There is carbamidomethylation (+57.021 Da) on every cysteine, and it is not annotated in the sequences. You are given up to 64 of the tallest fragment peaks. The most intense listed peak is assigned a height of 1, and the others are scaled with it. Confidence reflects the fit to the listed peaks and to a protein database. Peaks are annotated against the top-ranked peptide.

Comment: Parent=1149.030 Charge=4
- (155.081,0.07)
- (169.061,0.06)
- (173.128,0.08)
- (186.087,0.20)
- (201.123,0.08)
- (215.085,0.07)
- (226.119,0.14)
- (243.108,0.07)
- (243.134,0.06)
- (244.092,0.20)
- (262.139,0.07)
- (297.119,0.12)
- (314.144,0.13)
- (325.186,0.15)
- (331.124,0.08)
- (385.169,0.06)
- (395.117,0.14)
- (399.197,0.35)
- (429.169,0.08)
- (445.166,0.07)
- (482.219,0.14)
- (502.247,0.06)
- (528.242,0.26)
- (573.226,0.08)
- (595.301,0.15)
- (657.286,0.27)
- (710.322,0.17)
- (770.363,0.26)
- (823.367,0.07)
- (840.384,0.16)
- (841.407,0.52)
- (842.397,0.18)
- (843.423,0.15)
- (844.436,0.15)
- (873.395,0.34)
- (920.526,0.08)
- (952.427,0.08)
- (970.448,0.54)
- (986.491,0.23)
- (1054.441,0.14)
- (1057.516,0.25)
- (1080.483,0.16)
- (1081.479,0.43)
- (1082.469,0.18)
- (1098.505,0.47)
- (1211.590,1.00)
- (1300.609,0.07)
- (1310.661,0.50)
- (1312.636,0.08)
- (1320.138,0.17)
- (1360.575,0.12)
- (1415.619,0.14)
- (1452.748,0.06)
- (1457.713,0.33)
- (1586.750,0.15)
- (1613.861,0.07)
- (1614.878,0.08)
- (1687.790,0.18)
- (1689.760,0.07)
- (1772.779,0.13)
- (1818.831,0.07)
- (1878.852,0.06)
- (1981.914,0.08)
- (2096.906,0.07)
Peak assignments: internal GP (155.081); b2-NH3 (169.061); internal LS-CO (173.128); b2 (186.087); internal LS (201.123); internal NQ (243.108); internal LE (243.134); internal QD (244.092); y2 (262.139); b3-NH3 (297.119); b3 (314.144); internal GPGL (325.186); internal QDS (331.124); y3 (399.197); b4 (429.169); internal NQDS (445.166); y4 (528.242); b6 (573.226); y5 (657.286); y6 (770.363); b9-NH3 (823.367); b9 (840.384); y7 (841.407); y8-H2O (952.427); y8 (970.448); y9-H2O (1080.483); y9-NH3 (1081.479); y9 (1098.505); y10 (1211.590); y11 (1310.661); y12 (1457.713); y13 (1586.750); y14 (1687.790); y15 (1818.831); y16 (1981.914); y17 (2096.906)
Top hit: ANQDSGPGLSLEEFIAFEHPEEVDYMTEFVIQEALEEHDK
Estimated probability: 0.99
Elemental formula: C203H298N48O72S
Calculated monoisotopic mass: 4592.0853 Da
Backbone bonds with an ion: 21 of 39
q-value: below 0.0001
Organism: Homo sapiens
Observed mass: 4592.091 Da
Residues whose order the peaks leave open: A1-N2, S5-G6, P7-L9, S10-V23, D39-K40

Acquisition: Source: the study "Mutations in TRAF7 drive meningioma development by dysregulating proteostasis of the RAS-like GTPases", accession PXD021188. Organism of origin: Homo sapiens. Proteolysis was carried out with trypsin. Analysis was carried out on Q Exactive HF.